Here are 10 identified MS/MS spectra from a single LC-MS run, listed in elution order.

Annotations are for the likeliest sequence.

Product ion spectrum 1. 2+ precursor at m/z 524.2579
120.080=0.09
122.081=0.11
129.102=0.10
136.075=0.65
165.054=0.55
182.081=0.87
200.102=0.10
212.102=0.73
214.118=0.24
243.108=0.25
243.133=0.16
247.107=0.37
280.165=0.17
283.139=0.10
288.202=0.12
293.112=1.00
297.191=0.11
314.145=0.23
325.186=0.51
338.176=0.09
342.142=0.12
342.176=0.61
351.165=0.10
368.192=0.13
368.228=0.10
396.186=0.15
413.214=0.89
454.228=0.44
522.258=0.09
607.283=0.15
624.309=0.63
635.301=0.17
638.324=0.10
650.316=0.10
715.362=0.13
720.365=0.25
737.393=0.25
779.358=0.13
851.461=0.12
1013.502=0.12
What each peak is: 182.081 = y1+ +Y | 635.301 = y5+ | 214.118 = b2+ +VN | 342.176 = b3+ +Q | 413.214 = b4+ +A | 624.309 = b6+ +PN | 737.393 = b7+ +I | 293.112 = y2-H2O+ | 396.186 = b4-NH3+ | 607.283 = b6-NH3+ | 720.365 = b7-NH3+ | 200.102 = int QA | 212.102 = int PN | 243.108 = int NQ | 243.133 = int IE | 283.139 = int APN | 314.145 = int NQA | 325.186 = int PNI | 454.228 = int PNIE | 136.075 = immonium Y
Assignment: VNQAPNIEY (confidence 0.99)
Cleavages seen: 6 of 8
Protein match: Uncharacterized protein SAV2627.1 (SAV2627.1, P60875)
Taxon: Staphylococcus aureus
Order not fixed by the main ion series: V1-N2, P5-N6

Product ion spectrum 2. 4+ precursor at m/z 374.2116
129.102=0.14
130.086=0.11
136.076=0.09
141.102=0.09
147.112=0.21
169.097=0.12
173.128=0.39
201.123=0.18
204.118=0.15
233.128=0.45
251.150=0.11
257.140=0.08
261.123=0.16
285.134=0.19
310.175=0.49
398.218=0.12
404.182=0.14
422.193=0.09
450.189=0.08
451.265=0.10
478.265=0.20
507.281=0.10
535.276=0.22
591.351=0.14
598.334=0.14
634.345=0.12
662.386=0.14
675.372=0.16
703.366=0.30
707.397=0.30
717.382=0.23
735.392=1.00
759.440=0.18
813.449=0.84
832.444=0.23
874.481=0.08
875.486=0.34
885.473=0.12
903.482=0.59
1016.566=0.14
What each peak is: 147.112 = y1+ +K | 310.175 = y2+ +Y | 204.118 = y3++ +P | 478.265 = y4+ +A | 591.351 = y5+ +L | 662.386 = y6+ +A | 759.440 = y7+ +P | 201.123 = b2+ +TV | 451.265 = b4+ +LH | 598.334 = b5+ +F | 735.392 = b6+ +H | 832.444 = b7+ +P | 903.482 = b8+ +A | 1016.566 = b9+ +L | 129.102 = y1-H2O+ | 130.086 = y1-NH3+ | 717.382 = b6-H2O+ | 885.473 = b8-H2O+ | 173.128 = a2+ | 707.397 = a6+ | 875.486 = a8+ | 141.102 = int PA-CO | 169.097 = int PA | 233.128 = int PY-CO | 251.150 = int LH | 257.140 = int HF-CO | 261.123 = int PY | 285.134 = int HF | 398.218 = int LHF | 422.193 = int HFH | 535.276 = int LHFH | 136.076 = immonium Y
Assignment: TVLHFHPALAPYK (confidence 0.99)
Cleavages seen: 10 of 12
Protein match: Glycine--tRNA ligase (glyQS, P67034)
Taxon: Staphylococcus aureus
Order not fixed by the main ion series: T1-V2, L3-H4

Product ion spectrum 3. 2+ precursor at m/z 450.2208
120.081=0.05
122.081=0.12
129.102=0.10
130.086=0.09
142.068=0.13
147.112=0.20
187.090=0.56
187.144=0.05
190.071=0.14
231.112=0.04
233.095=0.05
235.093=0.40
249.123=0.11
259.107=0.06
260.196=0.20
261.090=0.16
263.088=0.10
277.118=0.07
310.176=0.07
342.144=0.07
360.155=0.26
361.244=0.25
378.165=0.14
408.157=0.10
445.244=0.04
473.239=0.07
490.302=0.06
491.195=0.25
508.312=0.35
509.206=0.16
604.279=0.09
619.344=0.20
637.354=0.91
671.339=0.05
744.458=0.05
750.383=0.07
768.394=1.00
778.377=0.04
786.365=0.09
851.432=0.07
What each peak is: 147.112 = y1+ +K | 260.196 = y2+ +I | 361.244 = y3+ +T | 508.312 = y4+ +F | 637.354 = y5+ +E | 768.394 = y6+ +M | 263.088 = b2+ +MM | 129.102 = y1-H2O+ | 130.086 = y1-NH3+ | 490.302 = y4-H2O+ | 619.344 = y5-H2O+ | 310.176 = y5-H2O++ | 750.383 = y6-H2O+ | 235.093 = a2+ | 231.112 = int FT-H2O | 233.095 = int ME-CO | 249.123 = int FT | 259.107 = int EF-H2O | 261.090 = int ME | 277.118 = int EF | 360.155 = int EFT-H2O | 378.165 = int EFT | 408.157 = int MEF | 509.206 = int MEFT | 120.081 = immonium F
Assignment: MMEFTIK (confidence 0.99)
Cleavages seen: 6 of 6
Order not fixed by the main ion series: none

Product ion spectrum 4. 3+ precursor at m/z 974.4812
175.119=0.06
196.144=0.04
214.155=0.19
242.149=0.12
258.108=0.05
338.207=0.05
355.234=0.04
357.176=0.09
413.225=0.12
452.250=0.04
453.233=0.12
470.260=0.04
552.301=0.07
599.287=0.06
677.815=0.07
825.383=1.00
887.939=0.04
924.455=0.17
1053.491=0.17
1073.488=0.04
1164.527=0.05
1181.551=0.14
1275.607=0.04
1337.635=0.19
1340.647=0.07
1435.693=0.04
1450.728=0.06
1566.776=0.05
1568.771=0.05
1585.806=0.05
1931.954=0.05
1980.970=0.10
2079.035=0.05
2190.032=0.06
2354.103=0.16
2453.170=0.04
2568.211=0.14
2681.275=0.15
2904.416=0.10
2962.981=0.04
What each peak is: 175.119 = y1+ +R | 413.225 = y3+ +TH | 599.287 = y5+ +AD | 825.383 = y7+ +PE | 924.455 = y8+ +V | 1053.491 = y9+ +E | 1181.551 = y10+ +Q | 1337.635 = y12+ +GV | 1450.728 = y13+ +I | 1931.954 = y18+ | 2190.032 = y20+ +EE | 1340.647 = y24++ | 242.149 = b2+ +QL | 355.234 = b3+ +I | 470.260 = b4+ +D | 1164.527 = y10-NH3+ | 338.207 = b3-NH3+ | 452.250 = b4-H2O+ | 453.233 = b4-NH3+ | 552.301 = b5-NH3+ | 677.815 = b12-H2O++ | 1566.776 = b14-H2O+ | 1980.970 = b18-NH3+ | 2079.035 = b19-H2O+ | 214.155 = a2+ | 258.108 = int QE | 357.176 = int VQE
Assignment: QLIDVYEETGHSVIGVQEVPEADTHR (confidence 0.99)
Cleavages seen: 14 of 25
Protein match: UTP--glucose-1-phosphate uridylyltransferase (gtaB, Q99RD4)
Taxon: Staphylococcus aureus
Order not fixed by the main ion series: Q1-L2, V5-Y6, T9-V13, G15-V16, P20-E21, A22-D23, T24-H25

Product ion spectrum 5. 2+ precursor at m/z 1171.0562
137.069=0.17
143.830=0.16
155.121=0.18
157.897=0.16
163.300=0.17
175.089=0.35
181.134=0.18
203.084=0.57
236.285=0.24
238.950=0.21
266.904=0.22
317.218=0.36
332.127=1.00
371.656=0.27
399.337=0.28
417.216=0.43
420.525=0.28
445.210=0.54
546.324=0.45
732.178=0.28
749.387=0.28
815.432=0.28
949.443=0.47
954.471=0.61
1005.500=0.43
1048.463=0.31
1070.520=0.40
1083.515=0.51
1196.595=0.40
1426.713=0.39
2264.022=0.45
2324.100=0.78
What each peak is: 317.218 = y3+ +AVK | 546.324 = y5+ +TQ | 954.471 = y8+ +NYM | 1083.515 = y9+ +E | 1196.595 = y10+ +L | 1005.500 = y17++ | 203.084 = b2+ +AM | 332.127 = b3+ +E | 445.210 = b4+ +I | 1048.463 = b18++ | 175.089 = a2+ | 417.216 = a4+
Assignment: AMEIVDNDKELENYMTQAVK (confidence 0.90)
Cleavages seen: 9 of 19
Protein match: Carbamoyl phosphate synthase large chain (carB, P63739)
Taxon: Staphylococcus aureus
Order not fixed by the main ion series: A1-M2, V5-E10, N13-M15, T16-Q17, V19-K20

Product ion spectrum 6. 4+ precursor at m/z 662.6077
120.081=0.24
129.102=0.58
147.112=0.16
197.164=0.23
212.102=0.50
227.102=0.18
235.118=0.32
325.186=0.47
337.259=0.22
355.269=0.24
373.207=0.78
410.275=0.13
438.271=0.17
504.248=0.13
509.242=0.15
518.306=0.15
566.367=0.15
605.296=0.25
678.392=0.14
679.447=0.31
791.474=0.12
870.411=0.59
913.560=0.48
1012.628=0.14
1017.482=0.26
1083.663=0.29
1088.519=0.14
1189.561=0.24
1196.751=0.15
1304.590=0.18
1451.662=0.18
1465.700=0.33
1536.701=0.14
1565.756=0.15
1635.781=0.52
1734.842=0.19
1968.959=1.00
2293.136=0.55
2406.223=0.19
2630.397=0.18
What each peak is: 147.112 = y1+ +K | 373.207 = y3+ +PE | 504.248 = y4+ +M | 605.296 = y5+ +T | 870.411 = y7+ +HQ | 1017.482 = y8+ +F | 509.242 = y8++ | 1088.519 = y9+ +A | 1189.561 = y10+ +T | 1304.590 = y11+ +D | 1451.662 = y12+ +F | 1635.781 = y14+ +AI | 1734.842 = y15+ +V | 1968.959 = y17+ +PH | 2293.136 = y20+ +PNI | 2406.223 = y21+ +L | 355.269 = b3+ +KLL | 566.367 = b5+ +PN | 679.447 = b6+ +I | 913.560 = b8+ +PH | 1012.628 = b9+ +V | 1083.663 = b10+ +A | 1196.751 = b11+ +I | 129.102 = y1-H2O+ | 337.259 = b3-H2O+ | 212.102 = int PN | 227.102 = int PE | 235.118 = int PH | 325.186 = int LPN | 438.271 = int LLPN | 518.306 = int PHVAI | 120.081 = immonium F
Assignment: KLLPNIPHVAIFDTAFHQTMPEK (confidence 0.99)
Cleavages seen: 17 of 22
Protein match: Acetate kinase (ackA, Q931P6)
Taxon: Staphylococcus aureus
Order not fixed by the main ion series: K1-L2, P4-N5, P7-H8, H17-Q18, P21-E22

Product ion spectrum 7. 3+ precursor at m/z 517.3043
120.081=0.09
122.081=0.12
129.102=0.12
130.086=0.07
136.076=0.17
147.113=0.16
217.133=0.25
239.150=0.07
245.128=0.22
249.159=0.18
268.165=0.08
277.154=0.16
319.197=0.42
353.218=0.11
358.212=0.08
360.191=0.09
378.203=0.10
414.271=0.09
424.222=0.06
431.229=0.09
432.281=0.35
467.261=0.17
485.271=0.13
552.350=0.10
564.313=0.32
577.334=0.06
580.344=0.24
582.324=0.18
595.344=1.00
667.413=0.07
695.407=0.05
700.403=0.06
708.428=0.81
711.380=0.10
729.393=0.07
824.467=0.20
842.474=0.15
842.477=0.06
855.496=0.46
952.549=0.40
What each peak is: 147.113 = y1+ +K | 319.197 = y3+ +TA | 432.281 = y4+ +L | 595.344 = y5+ +Y | 708.428 = y6+ +I | 855.496 = y7+ +F | 952.549 = y8+ +P | 485.271 = b4+ | 695.407 = b6+ +IP | 842.477 = b7+ +F | 129.102 = y1-H2O+ | 130.086 = y1-NH3+ | 414.271 = y4-H2O+ | 577.334 = y5-H2O+ | 582.324 = y10-NH3++ | 239.150 = b2-H2O+ | 120.081 = b2-H2O++ | 353.218 = b3-NH3+ | 467.261 = b4-H2O+ | 580.344 = b5-H2O+ | 824.467 = b7-H2O+ | 667.413 = a6+ | 217.133 = int PF-CO | 245.128 = int PF | 249.159 = int IY-CO | 277.154 = int IY | 358.212 = int IPF | 360.191 = int YLT-H2O | 378.203 = int YLT | 424.222 = int FIY | 136.076 = immonium Y
Assignment: QKLDIPFIYLTAK (confidence 0.99)
Cleavages seen: 8 of 12
Protein match: Response regulator SaeR (saeR, Q99VR7)
Taxon: Staphylococcus aureus
Order not fixed by the main ion series: Q1-D4, T11-A12

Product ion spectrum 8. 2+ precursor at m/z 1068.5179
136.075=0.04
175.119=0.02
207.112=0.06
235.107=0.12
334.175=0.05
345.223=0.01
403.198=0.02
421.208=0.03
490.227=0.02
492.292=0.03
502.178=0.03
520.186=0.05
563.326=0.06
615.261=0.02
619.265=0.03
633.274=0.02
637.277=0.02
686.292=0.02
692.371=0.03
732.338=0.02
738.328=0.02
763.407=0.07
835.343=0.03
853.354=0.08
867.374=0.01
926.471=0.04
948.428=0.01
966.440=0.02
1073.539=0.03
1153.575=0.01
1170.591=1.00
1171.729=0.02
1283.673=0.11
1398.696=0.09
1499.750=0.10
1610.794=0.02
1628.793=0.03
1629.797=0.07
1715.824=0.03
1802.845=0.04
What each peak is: 175.119 = y1+ +R | 345.223 = y3+ +GI | 492.292 = y4+ +F | 563.326 = y5+ +A | 692.371 = y6+ +E | 763.407 = y7+ +A | 926.471 = y8+ +Y | 1073.539 = y9+ +F | 1170.591 = y10+ +P | 1283.673 = y11+ +I | 1398.696 = y12+ +D | 1499.750 = y13+ +T | 1628.793 = y14+ +E | 1715.824 = y15+ +S | 1802.845 = y16+ +S | 235.107 = b2+ +AY | 334.175 = b3+ +V | 421.208 = b4+ +S | 637.277 = b6+ +SE | 738.328 = b7+ +T | 853.354 = b8+ +D | 966.440 = b9+ +I | 1153.575 = y10-NH3+ | 1610.794 = y14-H2O+ | 403.198 = b4-H2O+ | 490.227 = b5-H2O+ | 619.265 = b6-H2O+ | 835.343 = b8-H2O+ | 948.428 = b9-H2O+ | 207.112 = a2+ | 136.075 = immonium Y
Assignment: AYVSSETDIPFYAEAFGIR (confidence 0.99)
Cleavages seen: 16 of 18
Order not fixed by the main ion series: A1-Y2, G17-I18

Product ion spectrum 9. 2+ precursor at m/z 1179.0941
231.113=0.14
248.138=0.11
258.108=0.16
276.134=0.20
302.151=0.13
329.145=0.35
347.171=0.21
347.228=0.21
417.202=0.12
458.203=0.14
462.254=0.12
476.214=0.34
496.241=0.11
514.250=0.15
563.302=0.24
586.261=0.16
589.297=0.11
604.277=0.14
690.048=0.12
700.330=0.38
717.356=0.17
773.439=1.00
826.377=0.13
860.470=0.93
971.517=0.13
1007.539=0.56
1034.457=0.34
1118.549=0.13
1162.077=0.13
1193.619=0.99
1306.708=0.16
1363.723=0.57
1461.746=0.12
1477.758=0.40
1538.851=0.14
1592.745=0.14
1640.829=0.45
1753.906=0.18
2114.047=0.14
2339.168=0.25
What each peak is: 347.228 = y3+ +SLK | 462.254 = y4+ +D | 563.302 = y5+ +T | 773.439 = y7+ +PL | 860.470 = y8+ +S | 1007.539 = y9+ +F | 1193.619 = y10+ +W | 1306.708 = y11+ +L | 1363.723 = y12+ +G | 1477.758 = y13+ +N | 1640.829 = y14+ +Y | 1753.906 = y15+ +L | 276.134 = b2+ +QF | 347.171 = b3+ +A | 476.214 = b4+ +E | 604.277 = b5+ +Q | 717.356 = b6+ +L | 458.203 = b4-H2O+ | 586.261 = b5-H2O+ | 700.330 = b6-NH3+ | 1034.457 = b9-NH3+ | 248.138 = a2+ | 258.108 = int EQ | 329.145 = int AEQ | 514.250 = int PLTDS
Assignment: QFAEQLYNGLWFSPLTDSLK (confidence 0.99)
Cleavages seen: 15 of 19
Protein match: Argininosuccinate synthase (argG, P63644)
Taxon: Staphylococcus aureus
Order not fixed by the main ion series: Q1-F2, P14-L15, S18-K20

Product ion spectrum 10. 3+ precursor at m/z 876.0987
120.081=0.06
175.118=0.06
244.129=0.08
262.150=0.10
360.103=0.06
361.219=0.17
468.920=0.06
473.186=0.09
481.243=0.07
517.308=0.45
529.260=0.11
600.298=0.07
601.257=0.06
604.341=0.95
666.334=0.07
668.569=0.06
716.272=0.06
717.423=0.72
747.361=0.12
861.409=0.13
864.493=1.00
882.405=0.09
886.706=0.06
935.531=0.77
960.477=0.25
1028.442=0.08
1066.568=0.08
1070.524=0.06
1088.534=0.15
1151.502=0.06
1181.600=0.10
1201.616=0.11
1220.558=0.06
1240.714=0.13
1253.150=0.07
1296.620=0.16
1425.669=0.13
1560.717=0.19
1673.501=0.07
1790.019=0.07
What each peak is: 175.118 = y1+ +R | 262.150 = y2+ +S | 361.219 = y3+ +V | 517.308 = y5+ +GV | 604.341 = y6+ +S | 717.423 = y7+ +L | 864.493 = y8+ +F | 935.531 = y9+ +A | 1066.568 = y10+ +M | 1181.600 = y11+ +D | 1296.620 = y12+ +D | 1425.669 = y13+ +E | 244.129 = b2+ +DK | 529.260 = b5+ +VGE | 600.298 = b6+ +A | 747.361 = b7+ +F | 861.409 = b8+ +N | 960.477 = b9+ +V | 1088.534 = b10+ +Q | 1201.616 = b11+ +L | 1560.717 = b14+ +EDD | 1070.524 = b10-H2O+ | 360.103 = int EDD | 473.186 = int LEDD | 120.081 = immonium F
Assignment: DKVGEAFNVQLEDDMAFLSGVVSR (confidence 0.99)
Cleavages seen: 19 of 23
Protein match: Probable manganese-dependent inorganic pyrophosphatase (ppaC, P65752)
Taxon: Staphylococcus aureus
Order not fixed by the main ion series: D1-K2, V3-E5, G20-V21

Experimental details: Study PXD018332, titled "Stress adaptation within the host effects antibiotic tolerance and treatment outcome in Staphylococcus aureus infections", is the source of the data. The sample originates from Staphylococcus aureus. The study asks how host-mediated stress (acidic pH, neutrophils, murine abscesses) and antibiotic treatment promote antibiotic-tolerant persisters in Staphylococcus aureus. Proteomics of insoluble protein fractions was used to link protein aggregation with dormancy and regrowth. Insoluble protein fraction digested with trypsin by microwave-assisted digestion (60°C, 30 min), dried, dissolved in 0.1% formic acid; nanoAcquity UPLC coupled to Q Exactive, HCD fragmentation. Sample conditions: extract: insoluble protein fraction, trypsin digest. Peptides were generated by digestion with trypsin. The instrument was Q Exactive.